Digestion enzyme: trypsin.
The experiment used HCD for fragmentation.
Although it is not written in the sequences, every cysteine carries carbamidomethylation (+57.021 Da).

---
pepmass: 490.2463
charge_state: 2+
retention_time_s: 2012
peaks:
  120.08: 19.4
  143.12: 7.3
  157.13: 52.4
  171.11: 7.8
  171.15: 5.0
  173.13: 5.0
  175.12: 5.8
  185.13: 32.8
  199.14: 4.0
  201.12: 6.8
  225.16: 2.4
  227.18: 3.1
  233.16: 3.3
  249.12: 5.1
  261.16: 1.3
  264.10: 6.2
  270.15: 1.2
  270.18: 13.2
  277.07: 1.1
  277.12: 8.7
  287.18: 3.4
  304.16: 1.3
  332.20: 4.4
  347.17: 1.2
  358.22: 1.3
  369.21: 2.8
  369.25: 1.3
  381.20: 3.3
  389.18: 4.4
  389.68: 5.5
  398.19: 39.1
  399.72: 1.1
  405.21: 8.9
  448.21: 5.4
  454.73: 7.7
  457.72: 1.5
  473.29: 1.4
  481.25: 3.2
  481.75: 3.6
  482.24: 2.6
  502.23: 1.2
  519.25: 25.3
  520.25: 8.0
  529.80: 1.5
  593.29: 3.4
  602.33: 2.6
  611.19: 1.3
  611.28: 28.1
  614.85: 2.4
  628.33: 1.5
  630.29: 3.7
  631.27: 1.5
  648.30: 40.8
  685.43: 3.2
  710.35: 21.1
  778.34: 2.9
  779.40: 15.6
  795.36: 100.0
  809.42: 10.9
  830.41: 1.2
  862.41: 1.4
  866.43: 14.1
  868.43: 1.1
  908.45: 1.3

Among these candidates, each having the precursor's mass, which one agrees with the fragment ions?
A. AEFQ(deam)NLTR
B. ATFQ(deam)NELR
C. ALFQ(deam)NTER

ALFQ(deam)NTER, choice C. Compare the matched b and y ions: 4 for A, 3 for B and 11 for C.

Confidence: 0.99
Matched peaks: 175.12 is y1 | 304.16 is y2 | 405.21 is y3 | 519.25 is y4 | 648.30 is y5 | 795.36 is y6 | 398.19 is y6^2+ | 908.45 is y7 | 454.73 is y7^2+ | 185.13 is b2 | 332.20 is b3 | 502.23 is y4-NH3 | 630.29 is y5-H2O | 631.27 is y5-NH3 | 778.34 is y6-NH3 | 389.18 is y6-H2O^2+ | 389.68 is y6-NH3^2+ | 157.13 is a2 | 233.16 is int. LF-CO | 249.12 is int. FQ(deam)-CO | 261.16 is int. LF | 277.12 is int. FQ(deam) | 120.08 is Imm-F